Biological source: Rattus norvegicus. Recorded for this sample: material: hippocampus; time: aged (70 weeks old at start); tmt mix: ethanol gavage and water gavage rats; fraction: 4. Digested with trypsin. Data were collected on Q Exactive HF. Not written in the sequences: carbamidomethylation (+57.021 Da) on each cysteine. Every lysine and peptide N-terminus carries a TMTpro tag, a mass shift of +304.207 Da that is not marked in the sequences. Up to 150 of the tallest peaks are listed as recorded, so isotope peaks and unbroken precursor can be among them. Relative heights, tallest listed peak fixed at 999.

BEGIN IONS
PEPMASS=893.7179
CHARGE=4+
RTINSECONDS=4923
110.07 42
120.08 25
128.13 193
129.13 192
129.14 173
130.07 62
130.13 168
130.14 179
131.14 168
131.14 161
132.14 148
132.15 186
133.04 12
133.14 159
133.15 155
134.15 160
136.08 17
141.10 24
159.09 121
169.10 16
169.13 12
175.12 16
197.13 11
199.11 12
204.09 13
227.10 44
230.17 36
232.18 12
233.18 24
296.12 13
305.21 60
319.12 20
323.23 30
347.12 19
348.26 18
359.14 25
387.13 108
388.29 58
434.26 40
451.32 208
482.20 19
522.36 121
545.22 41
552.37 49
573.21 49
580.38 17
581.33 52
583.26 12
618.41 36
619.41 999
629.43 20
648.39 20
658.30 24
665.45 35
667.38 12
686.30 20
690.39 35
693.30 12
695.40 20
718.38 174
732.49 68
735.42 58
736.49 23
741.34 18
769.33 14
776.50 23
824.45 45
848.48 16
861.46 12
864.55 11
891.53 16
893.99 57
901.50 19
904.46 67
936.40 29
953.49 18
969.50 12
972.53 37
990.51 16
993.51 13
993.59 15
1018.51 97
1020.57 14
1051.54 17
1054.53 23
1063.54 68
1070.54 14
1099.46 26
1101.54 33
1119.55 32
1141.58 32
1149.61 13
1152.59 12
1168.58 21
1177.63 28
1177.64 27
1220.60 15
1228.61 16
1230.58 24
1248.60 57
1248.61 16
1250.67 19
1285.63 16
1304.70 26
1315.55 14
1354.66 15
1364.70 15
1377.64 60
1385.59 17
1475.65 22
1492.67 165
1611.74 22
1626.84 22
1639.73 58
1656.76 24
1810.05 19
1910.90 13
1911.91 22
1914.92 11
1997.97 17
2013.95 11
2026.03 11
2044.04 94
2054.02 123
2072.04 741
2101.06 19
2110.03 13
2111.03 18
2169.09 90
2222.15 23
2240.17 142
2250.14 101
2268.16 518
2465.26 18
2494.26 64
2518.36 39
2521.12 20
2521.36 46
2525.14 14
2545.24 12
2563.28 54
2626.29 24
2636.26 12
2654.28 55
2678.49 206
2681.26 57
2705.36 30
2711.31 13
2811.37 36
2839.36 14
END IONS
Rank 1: EFHWNTEEDFKPVPECWIPAK, 99%
Molecular formula: C148[13C]21H246N32[15N]6O44S
Error: -0.1 ppm
Matched intensity: 77%
Bonds covered: 19 of 20
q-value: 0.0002
Observed mass: 3570.842 Da
Order not fixed by the main ion series: P14-E15
What each peak is:
451.32,y1 +K
522.36,y2 +A
619.41,y3 +P
732.49,y4 +I
1304.70,y8
434.26,b1 +E
581.33,b2 +F
718.38,b3 +H
904.46,b4 +W
1018.51,b5 +N
1119.55,b6 +T
1248.60,b7 +E
1377.64,b8 +E
1492.67,b9 +D
1639.73,b10 +F
2072.04,b11 +K
2169.09,b12 +P
2268.16,b13 +V
2494.26,b15 +PE
2654.28,b16 +C
1101.54,b6-H2O
1230.58,b7-H2O
1475.65,b9-NH3
2054.02,b11-H2O
2250.14,b13-H2O
2636.26,b16-H2O
690.39,a3
990.51,a5
1220.60,a7
1611.74,a10
2044.04,a11
2240.17,a13
2626.29,a16
141.10,int(PA-CO)
169.10,int(PA)
169.13,int(PV-CO)
197.13,int(PV)
199.11,int(PE-CO)
227.10,int(PE)
319.12,int(CW-CO)
347.12,int(CW)
387.13,int(PEC)
573.21,int(PECW)
580.38,int(FK)
583.26,int(PVPEC)
629.43,int(KPV)
686.30,int(PECWI)
695.40,int(DFK)
769.33,int(PVPECW)
776.50,int(FKPV)
824.45,int(EDFK)
110.07,H immonium
120.08,F immonium
133.04,C(cam) immonium
159.09,W immonium
305.21,tag ion
128.13,reporter
129.13,reporter
129.14,reporter
130.13,reporter
130.14,reporter
131.14,reporter
131.14,reporter
132.14,reporter
132.15,reporter
133.14,reporter
133.15,reporter
134.15,reporter